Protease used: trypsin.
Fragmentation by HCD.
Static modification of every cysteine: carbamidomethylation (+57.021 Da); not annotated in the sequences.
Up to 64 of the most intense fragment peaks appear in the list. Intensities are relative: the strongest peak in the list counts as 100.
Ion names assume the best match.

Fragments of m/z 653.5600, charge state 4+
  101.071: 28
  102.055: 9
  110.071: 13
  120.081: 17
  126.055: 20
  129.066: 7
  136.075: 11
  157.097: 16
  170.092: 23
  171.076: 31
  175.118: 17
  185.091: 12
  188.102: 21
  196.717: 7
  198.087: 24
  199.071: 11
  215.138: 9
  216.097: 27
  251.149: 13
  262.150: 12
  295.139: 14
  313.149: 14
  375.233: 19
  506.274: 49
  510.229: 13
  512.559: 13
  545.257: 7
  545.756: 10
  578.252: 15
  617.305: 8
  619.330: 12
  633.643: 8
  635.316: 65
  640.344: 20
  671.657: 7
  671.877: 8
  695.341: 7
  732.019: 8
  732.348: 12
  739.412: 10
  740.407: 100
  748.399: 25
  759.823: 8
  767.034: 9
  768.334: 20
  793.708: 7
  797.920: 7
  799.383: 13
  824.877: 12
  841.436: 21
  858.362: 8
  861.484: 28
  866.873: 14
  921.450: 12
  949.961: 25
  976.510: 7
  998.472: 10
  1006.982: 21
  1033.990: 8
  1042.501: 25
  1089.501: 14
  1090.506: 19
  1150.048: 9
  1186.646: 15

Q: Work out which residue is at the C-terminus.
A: R, arginine.

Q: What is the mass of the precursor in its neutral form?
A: Multiplying (m/z − 1.00728) by 4 gives a neutral mass of 2610.211 Da.

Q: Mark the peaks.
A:
y1: 175.118
y2: 262.150
y3: 375.233
y4: 506.274
y5: 635.316
y6: 748.399
y7: 861.484
y8: 976.510
y10: 1186.646
y11(2+): 671.877
y12(2+): 740.407
y13(2+): 797.920
y14(2+): 841.436
y15(2+): 921.450
y16(2+): 949.961
y16(3+): 633.643
y17(2+): 1006.982
y17(3+): 671.657
y18(2+): 1042.501
y18(3+): 695.341
y20(2+): 1150.048
y20(3+): 767.034
y21(3+): 799.383
b2: 216.097
b3: 313.149
y5-H2O: 617.305
y17-NH3(2+): 998.472
y18-NH3(2+): 1033.990
b2-H2O: 198.087
b2-NH3: 199.071
b3-H2O: 295.139
b5-H2O: 510.229
b16-H2O(2+): 866.873
a1: 101.071
a2: 188.102
int(SP-CO): 157.097
int(SP): 185.091
Imm-E: 102.055
Imm-H: 110.071

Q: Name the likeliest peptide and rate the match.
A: QSPSQANGCSDHRPIDILEMLSR
Confidence in the match: firm
Alternatives: n/a

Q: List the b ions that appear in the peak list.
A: b2 and b3.

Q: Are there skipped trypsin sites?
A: None present.